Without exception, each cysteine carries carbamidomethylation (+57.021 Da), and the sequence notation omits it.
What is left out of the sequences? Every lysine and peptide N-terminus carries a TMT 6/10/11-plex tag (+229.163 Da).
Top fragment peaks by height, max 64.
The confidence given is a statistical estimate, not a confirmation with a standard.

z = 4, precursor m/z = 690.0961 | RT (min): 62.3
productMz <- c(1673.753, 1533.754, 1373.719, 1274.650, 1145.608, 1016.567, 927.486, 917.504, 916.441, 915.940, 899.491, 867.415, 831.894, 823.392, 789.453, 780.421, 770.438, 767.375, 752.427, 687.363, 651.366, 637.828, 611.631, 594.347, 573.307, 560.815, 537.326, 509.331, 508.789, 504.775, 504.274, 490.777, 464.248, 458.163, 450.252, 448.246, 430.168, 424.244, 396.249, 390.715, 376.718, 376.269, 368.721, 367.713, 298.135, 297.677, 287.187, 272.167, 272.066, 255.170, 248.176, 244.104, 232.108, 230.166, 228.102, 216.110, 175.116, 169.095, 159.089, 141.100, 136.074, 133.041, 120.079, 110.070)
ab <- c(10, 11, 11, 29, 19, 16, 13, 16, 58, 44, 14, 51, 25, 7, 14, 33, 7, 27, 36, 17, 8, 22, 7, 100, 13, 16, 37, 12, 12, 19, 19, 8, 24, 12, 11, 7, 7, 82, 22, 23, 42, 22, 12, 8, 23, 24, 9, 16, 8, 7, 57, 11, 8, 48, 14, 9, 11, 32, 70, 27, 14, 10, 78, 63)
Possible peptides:
1. GHIGWFPAECVEEVQCKPR	99%
Modifications: only the fixed ones
Calculated mass: 2756.3933 Da
Precursor error: -13.8 ppm
Intensity explained: 79%
Backbone bonds with an ion: 17 of 18
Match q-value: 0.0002
Organism: Mus musculus
Residues whose order the peaks leave open: C16-K17
Assignments: 594.347 [b4], 424.244 [b2], 120.079 [immonium F], 159.089 [immonium W], 110.070 [immonium H], 916.441 [y13^2+ isotope], 867.415 [y12^2+], 230.166 [whole tag], 915.940 [y13^2+], 537.326 [b3], 752.427 [a5], 780.421 [b5], 169.095 [internal-PA], 1274.650 [y8], 141.100 [internal-PA-28], 767.375 [y10^2+], 831.894 [y11^2+], 297.677 [b4^2+], 464.248 [b6^2+], 298.135 [internal-PAE], 390.715 [b5^2+], 396.249 [a2], 637.828 [y8^2+], 1145.608 [y7], 687.363 [y9^2+], 272.167 [y2], 917.504 [y5], 1016.567 [y6], 789.453 [y4], 899.491 [a6], 927.486 [b6], 573.307 [y7^2+], 458.163 [internal-PAEC], 508.789 [y6^2+], 509.331 [a3], 1533.754 [y10], 175.116 [y1], 1373.719 [y9], 244.104 [internal-GW], 133.041 [immonium C(cam)], 216.110 [internal-GW-28], 287.187 [b1]

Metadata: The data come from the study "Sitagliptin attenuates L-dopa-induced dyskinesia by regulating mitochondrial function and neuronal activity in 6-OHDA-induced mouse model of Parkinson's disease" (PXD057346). Organism(s): Mus musculus. Sample conditions: run type: fraction series; material: striatum; mixed conditions: vehicle + L-dopa and sitagliptin + L-dopa; fraction: fraction 03. The digest was prepared with trypsin. The instrument was Orbitrap Exploris 240, and the fragmentation method was HCD.